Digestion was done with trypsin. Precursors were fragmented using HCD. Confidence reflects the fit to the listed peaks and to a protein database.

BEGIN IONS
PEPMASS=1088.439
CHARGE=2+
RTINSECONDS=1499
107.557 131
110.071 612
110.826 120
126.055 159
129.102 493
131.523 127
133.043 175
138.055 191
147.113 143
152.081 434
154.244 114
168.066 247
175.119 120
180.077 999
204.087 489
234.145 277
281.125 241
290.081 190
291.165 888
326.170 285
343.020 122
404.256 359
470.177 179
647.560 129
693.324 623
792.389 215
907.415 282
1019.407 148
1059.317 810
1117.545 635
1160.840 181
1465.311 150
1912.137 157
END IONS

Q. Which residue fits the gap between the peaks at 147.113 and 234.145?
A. Here the gap is 87.032, a match for serine (S) with its residue mass of 87.032.

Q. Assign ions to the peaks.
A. 110.071 immonium H, 129.102 y1-H2O, 133.043 immonium C(cam), 147.113 y1, 152.081 a1, 180.077 b1, 234.145 y2, 281.125 b2, 290.081 int(C[+57.0215]E), 291.165 y3, 326.170 int(DPI), 404.256 y4, 693.324 y6, 792.389 y7, 907.415 y8, 1059.317 b9, 1117.545 y10

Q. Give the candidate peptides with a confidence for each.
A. [+42.0106]-HTGC[+57.0215]C[+57.0215]GDNDPIDVC[+57.0215]EIGSK - firm

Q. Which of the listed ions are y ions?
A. y1, y2, y3, y4, y6, y7, y8 and y10.

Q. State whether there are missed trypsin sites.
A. None present.

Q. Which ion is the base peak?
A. mz=180.077; ion=b1; description=the first residue (H), charge 1+

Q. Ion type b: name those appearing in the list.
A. b1, b2 and b9.